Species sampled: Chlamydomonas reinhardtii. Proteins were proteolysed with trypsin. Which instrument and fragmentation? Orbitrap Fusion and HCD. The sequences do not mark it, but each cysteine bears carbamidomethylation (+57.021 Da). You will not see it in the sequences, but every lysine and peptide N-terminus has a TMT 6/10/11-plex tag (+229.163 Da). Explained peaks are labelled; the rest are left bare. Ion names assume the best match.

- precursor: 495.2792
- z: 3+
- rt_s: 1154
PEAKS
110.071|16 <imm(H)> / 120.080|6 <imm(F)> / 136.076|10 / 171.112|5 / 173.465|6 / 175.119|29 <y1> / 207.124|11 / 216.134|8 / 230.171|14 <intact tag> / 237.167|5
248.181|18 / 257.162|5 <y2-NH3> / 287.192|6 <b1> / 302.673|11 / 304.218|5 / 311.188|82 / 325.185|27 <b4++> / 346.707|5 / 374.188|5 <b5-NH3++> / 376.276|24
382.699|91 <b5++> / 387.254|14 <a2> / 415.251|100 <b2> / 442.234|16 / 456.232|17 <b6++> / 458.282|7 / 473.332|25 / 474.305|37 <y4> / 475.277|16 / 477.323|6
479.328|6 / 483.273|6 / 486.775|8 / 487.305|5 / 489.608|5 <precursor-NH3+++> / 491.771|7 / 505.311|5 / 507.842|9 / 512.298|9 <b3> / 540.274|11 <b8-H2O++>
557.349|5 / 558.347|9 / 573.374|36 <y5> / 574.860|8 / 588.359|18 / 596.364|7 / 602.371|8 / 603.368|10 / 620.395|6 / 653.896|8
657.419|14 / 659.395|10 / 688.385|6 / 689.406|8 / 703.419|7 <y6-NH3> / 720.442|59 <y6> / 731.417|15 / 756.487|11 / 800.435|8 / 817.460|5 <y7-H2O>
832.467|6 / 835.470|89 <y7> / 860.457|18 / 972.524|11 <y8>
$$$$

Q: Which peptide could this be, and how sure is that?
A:
#1 GQPHDFVSLVR (prob. 0.99)

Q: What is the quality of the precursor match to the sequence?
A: Calculated m/z 495.2788 implies an error of +0.8 ppm.

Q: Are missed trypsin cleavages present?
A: None were missed.